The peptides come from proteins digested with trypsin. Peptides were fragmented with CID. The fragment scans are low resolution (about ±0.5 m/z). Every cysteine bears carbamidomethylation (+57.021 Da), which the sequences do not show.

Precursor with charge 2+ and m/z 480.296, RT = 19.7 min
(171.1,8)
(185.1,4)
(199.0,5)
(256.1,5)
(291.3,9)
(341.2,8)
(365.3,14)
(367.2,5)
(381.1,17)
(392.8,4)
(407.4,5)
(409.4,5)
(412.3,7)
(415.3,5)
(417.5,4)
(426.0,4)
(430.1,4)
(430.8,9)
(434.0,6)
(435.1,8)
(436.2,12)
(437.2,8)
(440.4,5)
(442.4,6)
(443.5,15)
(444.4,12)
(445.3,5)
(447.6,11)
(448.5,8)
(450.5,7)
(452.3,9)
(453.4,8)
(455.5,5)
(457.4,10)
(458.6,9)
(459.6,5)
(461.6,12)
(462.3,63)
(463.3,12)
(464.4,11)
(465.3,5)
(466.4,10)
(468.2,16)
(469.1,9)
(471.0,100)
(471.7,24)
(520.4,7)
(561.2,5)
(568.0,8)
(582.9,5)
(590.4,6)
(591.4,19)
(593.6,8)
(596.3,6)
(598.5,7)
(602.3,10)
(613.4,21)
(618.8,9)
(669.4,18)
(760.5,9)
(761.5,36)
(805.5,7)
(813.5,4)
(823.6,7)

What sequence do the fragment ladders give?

Precursor: m/z 480.296; charge: 2+; neutral mass: 958.577 Da.

y series (read from the C-terminus; start 19.018, water plus a proton):
y ion 291.3: +272.3 = a gap, left open
y ion 463.3: +172.0 = a gap (could be A + T, or D + G, in either order)
y ion 520.4: +57.1 = G
y ion 591.4: +71.0 = A
y ion 761.5: +170.1 = a gap (could be A + V, or G + L/I, in either order)
Last y ion to whole peptide (MH+): 198.1 = a gap (could be P + T, or V + V, in either order)

b ladder, starting at 1.007 for a proton, read from the N-terminus:
b ion 256.1: +255.1 = a gap (could be R + V, in either order)
b ion 440.4: +184.3 = a gap (could be A + L/I, or P + S, in either order)
b ion 669.4: +229.0 = a gap (could be D + N, or K/Q + T, in either order)
b ion 805.5: +136.1 = a gap, left open
Difference between MH+ less water and the last b ion: 136.1 = a gap, left open

From b 256.1, y 761.5 and the neutral mass: 57.0 = G
From b 256.1, y 591.4 and the neutral mass: 113.1 = L/I

Together the steps give <198.1>GLAG<172.0><136.1><136.1>, with each open stretch written as its mass. Leu and Ile weigh the same, so both are written L.

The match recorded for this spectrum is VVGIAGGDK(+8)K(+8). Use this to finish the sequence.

Gap 198.1 -> VV (198.137)
Gap 172.0 -> GD (172.048)
Gap 136.1 -> K(+8) (136.109)
Gap 136.1 -> K(+8) (136.109)
Total: 958.578 Da calculated, 958.577 Da from the precursor.

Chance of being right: 99%
Fragment annotation:
a2	171.1
b3	256.1
y2	291.3
a4	341.2
a5	412.3
y9++	430.8
b5	440.4
y4	463.3
p-H2O++	471.0
y5	520.4
y6	591.4
b8	669.4
y8	761.5
b9	805.5